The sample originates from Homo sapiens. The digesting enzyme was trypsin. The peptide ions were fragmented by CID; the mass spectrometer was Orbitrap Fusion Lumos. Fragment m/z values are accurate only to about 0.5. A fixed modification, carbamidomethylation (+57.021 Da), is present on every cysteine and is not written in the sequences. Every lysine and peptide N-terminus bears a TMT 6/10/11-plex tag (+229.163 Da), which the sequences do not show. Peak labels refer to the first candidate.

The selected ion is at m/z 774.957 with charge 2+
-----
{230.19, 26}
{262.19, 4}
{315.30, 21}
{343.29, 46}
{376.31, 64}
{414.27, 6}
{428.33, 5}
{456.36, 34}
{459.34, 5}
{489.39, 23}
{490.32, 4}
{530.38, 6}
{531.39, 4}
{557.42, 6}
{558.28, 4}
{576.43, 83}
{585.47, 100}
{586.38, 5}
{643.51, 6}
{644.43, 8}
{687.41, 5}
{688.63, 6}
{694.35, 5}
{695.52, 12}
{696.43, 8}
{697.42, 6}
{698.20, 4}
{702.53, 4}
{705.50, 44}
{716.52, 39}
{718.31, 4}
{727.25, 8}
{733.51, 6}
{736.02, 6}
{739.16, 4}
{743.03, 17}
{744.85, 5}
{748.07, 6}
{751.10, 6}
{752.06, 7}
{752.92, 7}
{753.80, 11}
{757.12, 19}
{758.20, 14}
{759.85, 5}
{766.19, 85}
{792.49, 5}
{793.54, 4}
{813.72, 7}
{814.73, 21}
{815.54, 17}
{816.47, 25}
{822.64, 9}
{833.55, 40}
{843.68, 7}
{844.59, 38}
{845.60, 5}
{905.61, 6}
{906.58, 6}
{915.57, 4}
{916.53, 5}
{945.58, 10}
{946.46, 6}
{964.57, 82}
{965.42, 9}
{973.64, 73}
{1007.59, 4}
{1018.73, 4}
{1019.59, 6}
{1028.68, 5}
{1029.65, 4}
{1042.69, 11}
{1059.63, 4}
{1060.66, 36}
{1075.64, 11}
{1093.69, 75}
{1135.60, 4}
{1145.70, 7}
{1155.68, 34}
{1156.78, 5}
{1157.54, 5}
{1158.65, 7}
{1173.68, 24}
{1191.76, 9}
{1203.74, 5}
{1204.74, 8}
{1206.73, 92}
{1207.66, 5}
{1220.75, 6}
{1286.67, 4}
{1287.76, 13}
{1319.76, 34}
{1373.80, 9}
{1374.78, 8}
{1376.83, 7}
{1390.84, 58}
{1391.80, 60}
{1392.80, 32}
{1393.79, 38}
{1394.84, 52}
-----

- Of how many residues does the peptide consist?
  9 residues.

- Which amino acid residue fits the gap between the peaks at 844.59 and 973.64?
  The gap comes to 129.05. The residue that fits is glutamate (E), residue mass 129.04.

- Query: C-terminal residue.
  Lysine, K.

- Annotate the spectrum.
  m/z 315.30: a1
m/z 343.29: b1
m/z 376.31: y1
m/z 428.33: a2
m/z 456.36: b2
m/z 489.39: y2
m/z 490.32: y2 M+1
m/z 557.42: a3
m/z 576.43: y3
m/z 585.47: b3
m/z 586.38: b3 M+1
m/z 687.41: y4-H2O
m/z 705.50: y4
m/z 716.52: b4
m/z 766.19: p-H2O++
m/z 816.47: y5-NH3 or a5
m/z 833.55: y5
m/z 844.59: b5
m/z 845.60: b5 M+1
m/z 945.58: a6
m/z 964.57: y6
m/z 965.42: y6 M+1
m/z 973.64: b6
m/z 1042.69: b7-H2O
m/z 1060.66: b7
m/z 1075.64: y7-H2O
m/z 1093.69: y7
m/z 1145.70: a8
m/z 1155.68: b8-H2O
m/z 1173.68: b8
m/z 1206.73: y8
m/z 1207.66: y8 M+1

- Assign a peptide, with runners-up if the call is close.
  1) LLEMQESIK (high, 99%)

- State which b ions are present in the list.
  b1, b2, b3, b4, b5, b6, b7 and b8.

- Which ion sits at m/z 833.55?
  For m/z 833.55, the assignment is y5: the last 5 residues (QESIK), charge 1+.

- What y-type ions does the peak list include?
  y1, y2, y3, y4, y5, y6, y7 and y8.